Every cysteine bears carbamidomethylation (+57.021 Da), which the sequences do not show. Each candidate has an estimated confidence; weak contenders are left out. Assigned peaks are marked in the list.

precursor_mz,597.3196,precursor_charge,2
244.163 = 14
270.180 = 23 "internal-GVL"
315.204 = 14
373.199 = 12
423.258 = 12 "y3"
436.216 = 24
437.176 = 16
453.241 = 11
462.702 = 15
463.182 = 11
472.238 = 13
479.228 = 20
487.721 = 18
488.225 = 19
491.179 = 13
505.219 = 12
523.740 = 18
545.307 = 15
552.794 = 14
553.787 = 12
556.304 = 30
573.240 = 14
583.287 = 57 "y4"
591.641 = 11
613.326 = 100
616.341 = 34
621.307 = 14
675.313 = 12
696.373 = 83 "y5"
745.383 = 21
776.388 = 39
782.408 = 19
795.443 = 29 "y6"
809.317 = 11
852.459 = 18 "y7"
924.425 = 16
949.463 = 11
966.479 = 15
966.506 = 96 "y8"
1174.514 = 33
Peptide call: LNNGVLCYIK
Probability correct: 0.99
Theoretical neutral mass: 1192.6274 Da | Backbone bonds with an ion: 6 of 9 | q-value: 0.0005 | Organism: Saccharomyces cerevisiae | Observed mass: 1192.625 Da | Order not fixed by the main ion series: L1-N2, Y8-K10

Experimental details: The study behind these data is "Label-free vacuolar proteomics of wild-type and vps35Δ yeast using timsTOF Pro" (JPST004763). The sample originates from Saccharomyces cerevisiae. Vacuoles were isolated from wild-type and vps35 deletion Saccharomyces cerevisiae grown to stationary phase and analysed by label-free proteomics. The aim was to identify retromer cargoes that accumulate in vacuoles when the retromer subunit Vps35 is missing. The proteins had been digested by trypsin. The mass spectrometer used for acquisition was timsTOF Pro.